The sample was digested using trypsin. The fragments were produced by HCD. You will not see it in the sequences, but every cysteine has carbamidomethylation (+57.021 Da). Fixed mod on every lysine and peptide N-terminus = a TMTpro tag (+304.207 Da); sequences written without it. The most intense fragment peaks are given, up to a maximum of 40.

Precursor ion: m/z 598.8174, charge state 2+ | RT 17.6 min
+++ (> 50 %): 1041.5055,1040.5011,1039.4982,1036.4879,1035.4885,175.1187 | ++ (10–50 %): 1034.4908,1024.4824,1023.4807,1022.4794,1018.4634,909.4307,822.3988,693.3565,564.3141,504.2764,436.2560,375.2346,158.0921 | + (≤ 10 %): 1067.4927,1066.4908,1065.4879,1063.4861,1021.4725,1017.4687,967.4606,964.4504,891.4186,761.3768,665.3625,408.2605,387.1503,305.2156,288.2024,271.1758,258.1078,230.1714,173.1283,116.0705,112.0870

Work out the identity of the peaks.
175.1187: y1 +R; 288.2024: y2 +L; 375.2346: y3 +S; 504.2764: y4 +E; 761.3768: y6 +QE; 436.2560: b1 +M; 564.3141: b2 +Q; 693.3565: b3 +E; 822.3988: b4 +E; 909.4307: b5 +S; 158.0921: y1-NH3; 271.1758: y2-NH3; 891.4186: b5-H2O; 408.2605: a1; 665.3625: a3; 387.1503: QEE internal; 112.0870: immonium R-NH3; 305.2156: tag ion

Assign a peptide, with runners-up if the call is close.
#1 MQEESLR [99%]

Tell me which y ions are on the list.
y1, y2, y3, y4 and y6.

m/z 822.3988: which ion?
m/z 822.3988 is b4: the first 4 residues (MQEE), charge 1+.

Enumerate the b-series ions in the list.
b1, b2, b3, b4 and b5.

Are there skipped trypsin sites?
No missed cleavages.